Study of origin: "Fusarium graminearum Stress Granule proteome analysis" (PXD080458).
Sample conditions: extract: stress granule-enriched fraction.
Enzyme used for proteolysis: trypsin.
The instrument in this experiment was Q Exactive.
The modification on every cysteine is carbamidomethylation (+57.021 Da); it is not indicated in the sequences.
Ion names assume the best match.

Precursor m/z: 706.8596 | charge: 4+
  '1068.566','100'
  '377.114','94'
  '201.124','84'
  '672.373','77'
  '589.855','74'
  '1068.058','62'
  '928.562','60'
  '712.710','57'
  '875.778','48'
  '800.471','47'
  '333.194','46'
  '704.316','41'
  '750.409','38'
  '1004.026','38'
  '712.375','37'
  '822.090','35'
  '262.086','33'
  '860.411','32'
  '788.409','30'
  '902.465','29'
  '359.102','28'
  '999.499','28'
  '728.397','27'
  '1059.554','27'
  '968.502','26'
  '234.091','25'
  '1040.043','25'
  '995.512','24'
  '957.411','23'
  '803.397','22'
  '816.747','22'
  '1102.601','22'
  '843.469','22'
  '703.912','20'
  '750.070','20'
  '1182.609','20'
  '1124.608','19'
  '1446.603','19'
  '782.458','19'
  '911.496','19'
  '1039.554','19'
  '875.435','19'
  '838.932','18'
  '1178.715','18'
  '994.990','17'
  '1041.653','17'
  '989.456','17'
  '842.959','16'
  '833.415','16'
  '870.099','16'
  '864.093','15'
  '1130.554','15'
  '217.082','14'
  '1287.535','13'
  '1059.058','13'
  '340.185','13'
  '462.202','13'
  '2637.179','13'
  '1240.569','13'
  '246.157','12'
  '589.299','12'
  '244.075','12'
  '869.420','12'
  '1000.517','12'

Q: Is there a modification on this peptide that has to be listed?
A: None to report.

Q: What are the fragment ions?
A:
y2+ +WK 333.19
y5+ +PEI 672.37
y6+ +K 800.47
y7+ +K 928.56
y8+ +L 1041.65
y9+ +H 1178.72
y9++ 589.86
y11++ +LD 703.91
y13++ +YD 842.96
y14++ +H 911.50
y15++ +N 968.50
y16++ +A 1004.03
y17++ +A 1039.55
y18++ +G 1068.06
y18+++ 712.38
y19++ +L 1124.61
y19+++ 750.07
y20+++ +D 788.41
y21+++ +T 822.09
y22+++ +C 875.44
b2+ +SL 201.12
b4+ +CT 462.20
y6-H2O+ 782.46
y16-NH3++ 995.51
y18-H2O++ 1059.06
y18-NH3++ 1059.55
int TD 217.08
int CT-CO 234.09
int CT-H2O 244.08
int CT 262.09
int PEI 340.19
int CTD-H2O 359.10
int CTD 377.11
y18+++ isotope 712.71
y19+++ isotope 750.41
y22+++ isotope 875.78
y18++ isotope 1068.57

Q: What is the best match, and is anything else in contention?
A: SLCTDLGAANHYDLDHLKKPEIWK (0.99)

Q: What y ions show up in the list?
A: y2, y5, y6, y7, y8, y9, y11, y13, y14, y15, y16, y17, y18, y19, y20, y21 and y22.

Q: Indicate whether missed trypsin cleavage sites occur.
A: 1 missed: after K18.